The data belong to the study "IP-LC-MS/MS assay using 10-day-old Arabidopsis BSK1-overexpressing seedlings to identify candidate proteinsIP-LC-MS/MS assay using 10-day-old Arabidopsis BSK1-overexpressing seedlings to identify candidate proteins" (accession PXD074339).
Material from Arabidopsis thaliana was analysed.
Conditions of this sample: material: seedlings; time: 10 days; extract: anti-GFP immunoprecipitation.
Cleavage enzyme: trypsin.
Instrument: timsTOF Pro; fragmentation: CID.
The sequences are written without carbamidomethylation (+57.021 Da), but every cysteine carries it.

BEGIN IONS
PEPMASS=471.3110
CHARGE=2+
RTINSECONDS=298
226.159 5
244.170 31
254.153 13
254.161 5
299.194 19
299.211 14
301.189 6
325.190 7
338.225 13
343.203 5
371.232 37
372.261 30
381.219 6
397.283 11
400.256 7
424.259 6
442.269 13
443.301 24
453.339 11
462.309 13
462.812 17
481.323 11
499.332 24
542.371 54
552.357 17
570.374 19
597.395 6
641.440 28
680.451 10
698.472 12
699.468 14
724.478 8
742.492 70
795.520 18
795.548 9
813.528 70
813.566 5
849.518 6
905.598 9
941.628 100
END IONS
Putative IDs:
1) KATVVAKPK	very high
Mods: none; Chemical formula: C43H80N12O11; Calculated mass: 940.6070 Da; Precursor error: +0.5 ppm; Share of listed intensity explained: 78%; Cleavages seen: 8 of 8; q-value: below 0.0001; Neutral mass: 940.607 Da; Order not fixed by the main ion series: none
Peak assignments: 941.628 = precursor; 813.528 = y8; 742.492 = y7; 542.371 = y5; 371.232 = internal ATVV; 244.170 = y2; 372.261 = y3; 641.440 = y6; 499.332 = b5; 443.301 = y4; 570.374 = b6; 795.520 = b8; 552.357 = b6-H2O; 299.211 = internal VAK; 462.309 = precursor-H2O^2; 698.472 = b7; 481.323 = b5-H2O; 680.451 = b7-H2O; 724.478 = y7-H2O; 400.256 = b4; 301.189 = b3; 226.159 = y2-H2O